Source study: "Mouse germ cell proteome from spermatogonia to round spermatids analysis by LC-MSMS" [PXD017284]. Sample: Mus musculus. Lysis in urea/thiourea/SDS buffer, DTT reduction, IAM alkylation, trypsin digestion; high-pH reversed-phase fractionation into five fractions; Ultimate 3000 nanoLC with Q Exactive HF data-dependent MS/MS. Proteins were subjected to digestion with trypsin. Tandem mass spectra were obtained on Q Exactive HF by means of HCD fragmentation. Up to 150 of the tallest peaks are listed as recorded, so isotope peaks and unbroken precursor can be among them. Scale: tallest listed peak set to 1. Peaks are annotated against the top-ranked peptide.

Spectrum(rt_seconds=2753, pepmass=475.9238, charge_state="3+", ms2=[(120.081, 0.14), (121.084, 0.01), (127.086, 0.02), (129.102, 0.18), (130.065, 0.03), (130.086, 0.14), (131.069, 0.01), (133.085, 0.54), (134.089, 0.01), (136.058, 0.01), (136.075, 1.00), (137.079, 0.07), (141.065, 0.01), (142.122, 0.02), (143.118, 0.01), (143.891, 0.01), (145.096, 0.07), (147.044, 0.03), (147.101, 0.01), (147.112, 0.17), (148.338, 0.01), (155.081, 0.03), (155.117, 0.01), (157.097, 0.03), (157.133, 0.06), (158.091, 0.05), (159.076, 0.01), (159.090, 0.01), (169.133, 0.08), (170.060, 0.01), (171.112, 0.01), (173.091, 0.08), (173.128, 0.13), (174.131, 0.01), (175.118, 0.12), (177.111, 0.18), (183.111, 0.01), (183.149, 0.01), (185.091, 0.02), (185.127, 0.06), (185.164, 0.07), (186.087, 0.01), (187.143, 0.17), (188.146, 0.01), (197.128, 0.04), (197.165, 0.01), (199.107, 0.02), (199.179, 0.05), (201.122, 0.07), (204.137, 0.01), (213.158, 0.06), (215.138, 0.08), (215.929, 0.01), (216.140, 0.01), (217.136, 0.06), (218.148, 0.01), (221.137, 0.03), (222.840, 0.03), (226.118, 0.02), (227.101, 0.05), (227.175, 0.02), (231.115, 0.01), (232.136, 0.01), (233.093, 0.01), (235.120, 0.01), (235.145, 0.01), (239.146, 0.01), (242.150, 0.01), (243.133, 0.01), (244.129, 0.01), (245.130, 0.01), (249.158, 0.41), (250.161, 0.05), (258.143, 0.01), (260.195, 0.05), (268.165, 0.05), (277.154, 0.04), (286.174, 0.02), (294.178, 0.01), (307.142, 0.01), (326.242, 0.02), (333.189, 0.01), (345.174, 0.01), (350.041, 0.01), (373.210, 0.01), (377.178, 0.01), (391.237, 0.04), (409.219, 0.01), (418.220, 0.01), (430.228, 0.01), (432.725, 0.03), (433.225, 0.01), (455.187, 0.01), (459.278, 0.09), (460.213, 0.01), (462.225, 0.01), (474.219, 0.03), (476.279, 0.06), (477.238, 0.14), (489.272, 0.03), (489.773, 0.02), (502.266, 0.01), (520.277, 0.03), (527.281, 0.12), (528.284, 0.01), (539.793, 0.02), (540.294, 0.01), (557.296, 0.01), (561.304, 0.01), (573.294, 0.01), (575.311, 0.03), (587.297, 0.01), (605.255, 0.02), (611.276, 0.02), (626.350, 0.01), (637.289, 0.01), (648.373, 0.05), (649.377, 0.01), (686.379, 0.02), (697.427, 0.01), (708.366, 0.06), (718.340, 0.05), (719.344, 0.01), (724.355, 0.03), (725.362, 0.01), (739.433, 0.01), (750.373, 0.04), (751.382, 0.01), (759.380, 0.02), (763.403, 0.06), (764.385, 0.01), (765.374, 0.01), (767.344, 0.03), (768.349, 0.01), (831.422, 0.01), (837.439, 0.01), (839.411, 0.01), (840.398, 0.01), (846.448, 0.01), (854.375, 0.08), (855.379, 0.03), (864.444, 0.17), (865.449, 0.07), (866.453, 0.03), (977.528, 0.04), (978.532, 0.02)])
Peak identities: y1+ at 147.112, y2+ at 260.195, y3+ at 391.237, y4+ at 520.277, y5+ at 648.373, y6+ at 763.403, y7+ at 864.444, y7++ at 432.725, y8+ at 977.528, y8++ at 489.272, y9++ at 539.793, y10++ at 575.311, b2+ at 277.154, y1-H2O+ at 129.102, y1-NH3+ at 130.086, y4-H2O+ at 502.266, a2+ at 249.158, int. IAT-H2O at 268.165, int. IAT at 286.174, int. TDK at 345.174, int. TDKE at 474.219, Imm-Y at 136.075, Imm-Y isotope at 137.079, a2+ isotope at 250.161, y7++ isotope at 433.225, y8++ isotope at 489.773, y9++ isotope at 540.294, y5+ isotope at 649.377, y7+ isotope at 865.449, y7+ 2nd isotope at 866.453, y8+ isotope at 978.532
Interpretation: YIATITDKEMLK, 99%
Modified residues: none
Molecular formula: C64H108N14O20S
Intensity explained: 42%
Bonds covered: 10 of 11
Source protein: Ankyrin repeat domain-containing protein 17 (Ankrd17, Q99NH0)
Residues: 1417-1428
Species: Mus musculus
Observed mass: 1424.750 Da
Order taken from the database: Y1-I2